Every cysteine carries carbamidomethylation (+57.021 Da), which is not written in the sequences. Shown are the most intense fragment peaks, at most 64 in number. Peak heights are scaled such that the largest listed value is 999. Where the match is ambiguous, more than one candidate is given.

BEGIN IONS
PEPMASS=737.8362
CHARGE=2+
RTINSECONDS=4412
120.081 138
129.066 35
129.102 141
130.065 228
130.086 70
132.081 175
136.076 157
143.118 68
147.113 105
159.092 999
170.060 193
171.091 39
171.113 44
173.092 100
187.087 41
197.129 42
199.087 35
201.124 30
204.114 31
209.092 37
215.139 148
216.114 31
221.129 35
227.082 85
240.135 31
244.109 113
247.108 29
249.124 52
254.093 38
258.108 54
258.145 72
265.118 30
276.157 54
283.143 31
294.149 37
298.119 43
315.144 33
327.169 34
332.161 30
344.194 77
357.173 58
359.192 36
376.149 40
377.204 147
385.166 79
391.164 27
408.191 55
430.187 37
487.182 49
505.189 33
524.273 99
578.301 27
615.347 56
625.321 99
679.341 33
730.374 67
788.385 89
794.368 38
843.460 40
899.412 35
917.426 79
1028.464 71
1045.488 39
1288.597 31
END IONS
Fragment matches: 120.081 -> imm(F) | 129.102 -> y_1-H2O | 130.086 -> y_1-NH3 | 136.076 -> imm(Y) | 147.113 -> y_1 | 159.092 -> imm(W) | 216.114 -> a_2 | 221.129 -> int TF-CO | 244.109 -> b_2 | 247.108 -> int YT-H2O | 249.124 -> int TF | 258.108 -> int QE | 258.145 -> y_2-H2O | 265.118 -> int YT | 276.157 -> y_2 | 315.144 -> int WQ | 359.192 -> y_3-H2O | 377.204 -> y_3 | 430.187 -> b_3 | 524.273 -> y_4 | 625.321 -> y_5 | 788.385 -> y_6 | 899.412 -> y_7-H2O | 917.426 -> y_7 | 1028.464 -> y_8-NH3 | 1045.488 -> y_8 | 1288.597 -> y_10
Likeliest peptide: WGWQEYTFTEK
Chance of being right: 99%
Also possible: nothing close
Monoisotopic mass: 1473.6565 Da
Mass error: +0.9 ppm
Matched intensity: 56%
Precursor neutral mass: 1473.658 Da

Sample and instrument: Species sampled: Treponema denticola ATCC 35405. The sample: strain: ATCC 35405. The enzyme used for digestion was trypsin. Note that the data were acquired on Q Exactive with HCD fragmentation.